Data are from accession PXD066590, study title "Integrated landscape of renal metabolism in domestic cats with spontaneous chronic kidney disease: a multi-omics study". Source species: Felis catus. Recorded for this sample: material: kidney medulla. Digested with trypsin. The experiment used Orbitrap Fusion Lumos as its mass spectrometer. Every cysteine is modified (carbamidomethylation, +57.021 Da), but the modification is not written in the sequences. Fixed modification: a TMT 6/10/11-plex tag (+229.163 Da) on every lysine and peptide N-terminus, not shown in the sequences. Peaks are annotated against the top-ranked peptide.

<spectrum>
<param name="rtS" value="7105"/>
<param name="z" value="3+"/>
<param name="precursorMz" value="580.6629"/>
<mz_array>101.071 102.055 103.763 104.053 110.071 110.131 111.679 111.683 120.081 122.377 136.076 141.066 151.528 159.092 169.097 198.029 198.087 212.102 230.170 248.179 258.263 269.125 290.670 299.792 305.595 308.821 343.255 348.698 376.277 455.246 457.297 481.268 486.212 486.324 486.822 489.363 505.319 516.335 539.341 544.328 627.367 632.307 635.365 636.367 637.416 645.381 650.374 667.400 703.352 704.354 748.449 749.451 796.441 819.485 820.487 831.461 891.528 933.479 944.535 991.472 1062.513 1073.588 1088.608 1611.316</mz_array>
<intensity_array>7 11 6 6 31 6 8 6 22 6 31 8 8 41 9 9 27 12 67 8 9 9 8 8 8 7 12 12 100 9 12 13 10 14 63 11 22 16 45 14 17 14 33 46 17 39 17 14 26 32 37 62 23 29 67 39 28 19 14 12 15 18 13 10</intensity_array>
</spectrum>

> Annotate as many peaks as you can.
{"y1 +K": 376.277, "y2 +Y": 539.341, "y3 +Q": 667.400, "y4 +E": 796.441, "b2 +QV": 457.297, "b3 +S": 544.328, "b4 +T": 645.381, "b5 +W": 831.461, "b6 +I": 944.535, "b7 +E": 1073.588, "y3-17": 650.374, "y5-18": 891.528, "b4-18": 627.367, "a3": 516.335, "imm. Q": 101.071, "imm. E": 102.055, "imm. Y": 136.076, "imm. W": 159.092, "whole tag": 230.170}

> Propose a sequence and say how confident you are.
QVSTWIEQYK (99%)